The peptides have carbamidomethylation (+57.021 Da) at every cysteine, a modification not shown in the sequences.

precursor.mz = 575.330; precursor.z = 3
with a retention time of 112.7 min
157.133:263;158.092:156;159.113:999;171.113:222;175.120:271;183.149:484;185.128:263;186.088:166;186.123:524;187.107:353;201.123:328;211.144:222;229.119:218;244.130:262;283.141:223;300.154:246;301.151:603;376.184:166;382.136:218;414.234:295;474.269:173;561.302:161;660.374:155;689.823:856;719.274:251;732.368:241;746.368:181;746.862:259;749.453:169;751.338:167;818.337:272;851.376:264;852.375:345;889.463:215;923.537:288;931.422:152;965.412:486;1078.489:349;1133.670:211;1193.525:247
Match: SVGVFTPLSSPLAAIHK
Est. probability: 90%
Modifications: none
Molecular formula: C80H130N20O22
Bond coverage: 5 of 16
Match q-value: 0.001
Source protein: Glycolate oxidase FAD binding subunit (glcE, Q1LJ75)
Protein positions: 330-346
Stretches of unproven order: S1-V2, V4-T6, P7-L8, P11-K17
Fragment annotation:
159.113  a2
187.107  b2
244.130  b3
749.453  y7
923.537  y9
1133.670  y11

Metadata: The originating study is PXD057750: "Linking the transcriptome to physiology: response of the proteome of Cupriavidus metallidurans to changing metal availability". organism=Cupriavidus metallidurans CH34. The sample: medium: Tris-buffered mineral salt medium with sodium gluconate. For digestion, trypsin was used. Mass spectrometer: Orbitrap Exploris 480. Fragmentation method: HCD.